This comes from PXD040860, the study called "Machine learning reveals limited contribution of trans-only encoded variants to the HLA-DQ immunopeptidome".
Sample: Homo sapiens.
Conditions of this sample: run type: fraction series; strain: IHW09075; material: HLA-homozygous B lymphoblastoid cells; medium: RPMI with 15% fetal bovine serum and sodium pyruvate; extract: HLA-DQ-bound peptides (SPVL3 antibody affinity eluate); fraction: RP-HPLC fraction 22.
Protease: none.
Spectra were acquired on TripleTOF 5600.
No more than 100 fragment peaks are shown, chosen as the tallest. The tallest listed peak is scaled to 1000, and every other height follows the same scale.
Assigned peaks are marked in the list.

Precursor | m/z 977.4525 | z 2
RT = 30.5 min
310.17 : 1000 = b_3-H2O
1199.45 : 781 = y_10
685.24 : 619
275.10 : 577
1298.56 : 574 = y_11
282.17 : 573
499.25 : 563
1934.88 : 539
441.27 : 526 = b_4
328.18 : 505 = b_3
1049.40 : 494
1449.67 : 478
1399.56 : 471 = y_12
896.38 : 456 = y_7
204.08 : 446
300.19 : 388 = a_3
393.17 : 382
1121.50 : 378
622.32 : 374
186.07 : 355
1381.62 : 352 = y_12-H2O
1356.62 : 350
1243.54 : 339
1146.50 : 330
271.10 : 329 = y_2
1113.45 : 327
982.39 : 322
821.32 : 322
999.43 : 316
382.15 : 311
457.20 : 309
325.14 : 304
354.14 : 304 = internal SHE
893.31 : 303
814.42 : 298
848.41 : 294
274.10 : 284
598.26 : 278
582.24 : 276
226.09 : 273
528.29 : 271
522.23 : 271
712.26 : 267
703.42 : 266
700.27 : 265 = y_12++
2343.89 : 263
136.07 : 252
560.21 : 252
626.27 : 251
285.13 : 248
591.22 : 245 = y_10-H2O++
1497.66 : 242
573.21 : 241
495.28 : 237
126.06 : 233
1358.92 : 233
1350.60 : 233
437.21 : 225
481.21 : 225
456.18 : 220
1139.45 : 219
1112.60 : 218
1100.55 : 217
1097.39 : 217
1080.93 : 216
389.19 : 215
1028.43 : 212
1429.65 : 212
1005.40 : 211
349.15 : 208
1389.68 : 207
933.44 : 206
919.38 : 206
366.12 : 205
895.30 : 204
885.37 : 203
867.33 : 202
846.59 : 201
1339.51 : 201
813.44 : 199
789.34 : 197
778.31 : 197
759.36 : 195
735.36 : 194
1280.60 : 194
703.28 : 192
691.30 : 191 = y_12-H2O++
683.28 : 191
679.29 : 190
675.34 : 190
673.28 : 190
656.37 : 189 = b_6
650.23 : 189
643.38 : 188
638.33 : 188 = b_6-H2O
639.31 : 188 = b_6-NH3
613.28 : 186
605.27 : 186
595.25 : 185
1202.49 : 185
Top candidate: (ac)-VSVINTVDTSHEDMIHD, 90%
Modified residues: acetylation on the N-terminus | Calculated mass: 1952.8786 Da | Precursor mass error: +6.1 ppm | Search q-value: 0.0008 | Source protein: Protein SEC13 homolog (SEC13, P55735) | Organism: Homo sapiens | Stretches of unproven order: V1-V3, D8-S10, H11-I15, H16-D17